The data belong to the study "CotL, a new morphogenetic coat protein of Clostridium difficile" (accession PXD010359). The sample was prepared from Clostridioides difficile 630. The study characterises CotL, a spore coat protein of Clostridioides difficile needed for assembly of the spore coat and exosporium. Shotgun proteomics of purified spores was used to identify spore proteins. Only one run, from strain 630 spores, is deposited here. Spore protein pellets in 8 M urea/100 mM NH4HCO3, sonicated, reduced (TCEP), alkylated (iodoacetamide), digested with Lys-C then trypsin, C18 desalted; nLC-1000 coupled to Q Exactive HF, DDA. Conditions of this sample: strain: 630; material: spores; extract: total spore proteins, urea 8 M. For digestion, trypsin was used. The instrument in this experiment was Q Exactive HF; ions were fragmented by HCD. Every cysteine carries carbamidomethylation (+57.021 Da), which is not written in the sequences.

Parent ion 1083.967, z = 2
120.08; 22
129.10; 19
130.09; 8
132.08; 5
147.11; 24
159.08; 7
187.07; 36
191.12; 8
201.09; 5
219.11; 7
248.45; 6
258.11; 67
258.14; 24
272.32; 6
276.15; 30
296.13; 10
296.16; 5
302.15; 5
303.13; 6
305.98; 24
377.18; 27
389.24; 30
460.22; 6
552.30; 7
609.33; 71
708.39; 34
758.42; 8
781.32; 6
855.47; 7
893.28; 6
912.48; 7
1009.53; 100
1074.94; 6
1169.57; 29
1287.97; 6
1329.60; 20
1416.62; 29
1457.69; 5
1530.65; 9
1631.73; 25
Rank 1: GEAFMTNSCCPGFVGYIEK (almost certain)
Modified residues: only the fixed ones; Bond coverage: 16 of 18; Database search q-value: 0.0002; From protein: Iron-dependent hydrogenase (CD630_08930, Q18A87); Protein positions: 281-299
What each peak is: {"y9": 1009.53, "y5": 609.33, "b3": 258.11, "b2": 187.07, "y6": 708.39, "y3": 389.24, "y2": 276.15, "y10": 1169.57, "y12": 1416.62, "y14": 1631.73, "y2-H2O": 258.14, "y1": 147.11, "F immonium": 120.08, "y11": 1329.60, "y1-H2O": 129.10, "y13": 1530.65, "int AF-CO": 191.12, "y1-NH3": 130.09, "int AF": 219.11, "y4": 552.30, "y7": 855.47, "y8": 912.48, "a2": 159.08, "int PGF": 302.15, "int EA": 201.09}